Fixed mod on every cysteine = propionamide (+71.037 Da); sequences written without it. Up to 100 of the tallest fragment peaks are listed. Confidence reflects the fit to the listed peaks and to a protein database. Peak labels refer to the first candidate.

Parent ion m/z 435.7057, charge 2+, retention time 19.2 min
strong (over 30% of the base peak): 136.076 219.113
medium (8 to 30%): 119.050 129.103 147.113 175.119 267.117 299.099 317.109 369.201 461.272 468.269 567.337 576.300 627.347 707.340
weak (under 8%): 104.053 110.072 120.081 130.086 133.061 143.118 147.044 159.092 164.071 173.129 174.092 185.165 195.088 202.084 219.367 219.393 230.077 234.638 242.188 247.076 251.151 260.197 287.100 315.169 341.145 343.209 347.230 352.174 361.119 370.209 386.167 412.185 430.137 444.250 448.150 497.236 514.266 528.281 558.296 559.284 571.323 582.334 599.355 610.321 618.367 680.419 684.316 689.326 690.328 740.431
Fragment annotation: 147.11 y1; 260.20 y2; 347.23 y3; 461.27 y4; 576.30 y5; 707.34 y6; 129.10 y1-H2O; 130.09 y1-NH3; 444.25 y4-NH3; 689.33 y6-H2O; 267.12 a2; 202.08 internal NS; 230.08 internal DN; 247.08 internal MD; 299.10 internal DNS-H2O; 315.17 internal NSL; 317.11 internal DNS; 361.12 internal MDN; 448.15 internal MDNS; 104.05 M immonium; 136.08 Y immonium
Top hit: YMDNSLK (prob. 0.99)
Modifications: none
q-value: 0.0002
Looks chimeric with: IKDNGVIVVGHR [z=3] - 175.12 y1; 242.19 b2; 369.20 y3; 468.27 y4; 528.28 b5; 567.34 y5; 627.35 b6; 680.42 y6; 740.43 b7

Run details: Peptides were generated by digestion with trypsin. The data come from Q Exactive.